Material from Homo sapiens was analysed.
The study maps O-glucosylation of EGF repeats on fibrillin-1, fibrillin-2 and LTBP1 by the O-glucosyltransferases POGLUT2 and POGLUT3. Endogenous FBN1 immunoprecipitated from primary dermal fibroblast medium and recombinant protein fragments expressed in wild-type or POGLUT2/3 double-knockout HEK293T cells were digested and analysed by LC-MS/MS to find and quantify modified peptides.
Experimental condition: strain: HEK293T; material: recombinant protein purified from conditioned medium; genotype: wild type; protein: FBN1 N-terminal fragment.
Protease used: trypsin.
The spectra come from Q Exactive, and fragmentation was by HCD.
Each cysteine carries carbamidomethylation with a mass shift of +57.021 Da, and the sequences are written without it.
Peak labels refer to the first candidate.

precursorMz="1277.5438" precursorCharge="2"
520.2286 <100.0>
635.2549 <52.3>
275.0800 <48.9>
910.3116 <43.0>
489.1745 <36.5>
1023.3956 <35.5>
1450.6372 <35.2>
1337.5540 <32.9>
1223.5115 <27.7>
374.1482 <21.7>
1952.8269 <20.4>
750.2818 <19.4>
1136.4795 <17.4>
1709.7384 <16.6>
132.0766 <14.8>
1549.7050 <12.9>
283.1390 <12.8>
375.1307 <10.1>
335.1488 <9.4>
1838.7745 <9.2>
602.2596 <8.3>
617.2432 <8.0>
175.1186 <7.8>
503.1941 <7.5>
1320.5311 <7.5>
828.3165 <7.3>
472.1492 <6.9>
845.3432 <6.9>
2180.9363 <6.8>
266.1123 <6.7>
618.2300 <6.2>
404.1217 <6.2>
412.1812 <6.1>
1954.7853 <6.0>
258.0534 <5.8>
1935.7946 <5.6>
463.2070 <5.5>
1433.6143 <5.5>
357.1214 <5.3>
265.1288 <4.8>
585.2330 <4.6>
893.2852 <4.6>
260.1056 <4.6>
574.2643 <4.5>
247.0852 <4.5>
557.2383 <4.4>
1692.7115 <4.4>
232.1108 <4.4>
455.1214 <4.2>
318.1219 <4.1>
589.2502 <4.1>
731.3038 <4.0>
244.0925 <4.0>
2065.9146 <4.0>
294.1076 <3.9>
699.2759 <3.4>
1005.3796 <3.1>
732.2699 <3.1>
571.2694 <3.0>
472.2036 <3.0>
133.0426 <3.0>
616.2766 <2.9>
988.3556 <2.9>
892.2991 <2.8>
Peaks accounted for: 133.04 is Imm-C(cam), 175.12 is y1, 232.11 is CV-CO internal, 244.09 is NE internal, 247.09 is a2, 258.05 is b2-NH3, 260.11 is CV internal, 275.08 is b2, 318.12 is y2-NH3, 335.15 is y2, 357.12 is b3-NH3, 374.15 is b3, 375.13 is CVD internal, 404.12 is NEC internal, 463.21 is y3, 472.15 is b4-NH3, 472.20 is DINE internal, 489.17 is b4, 503.19 is NECV internal, 520.23 is y4, 574.26 is a5, 585.23 is b5-NH3, 602.26 is b5, 618.23 is y5-NH3, 635.25 is y5, 699.28 is b6-NH3, 732.27 is y6-H2O, 750.28 is y6, 828.32 is b7-NH3, 845.34 is b7, 892.30 is y7-H2O, 893.29 is y7-NH3, 910.31 is y7, 988.36 is b8-NH3, 1005.38 is b8, 1023.40 is y8, 1136.48 is y9, 1223.51 is y10, 1320.53 is y11-NH3, 1337.55 is y11, 1433.61 is y12-NH3, 1450.64 is y12, 1549.71 is y13, 1692.71 is y14-NH3, 1709.74 is y14, 1838.77 is y15, 1935.79 is y16-NH3, 1952.83 is y16, 2065.91 is y17, 2180.94 is y18
Top hit: NCVDINECVLNSLLCDN[+0.9840]GQCR (almost certain)
Modifications: deamidation on N17; Intensity explained: 89%; Bonds covered: 19 of 20; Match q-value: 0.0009; Protein match: Fibrillin-1 (FBN1, P35555); Protein positions: 762-782; Taxon: Homo sapiens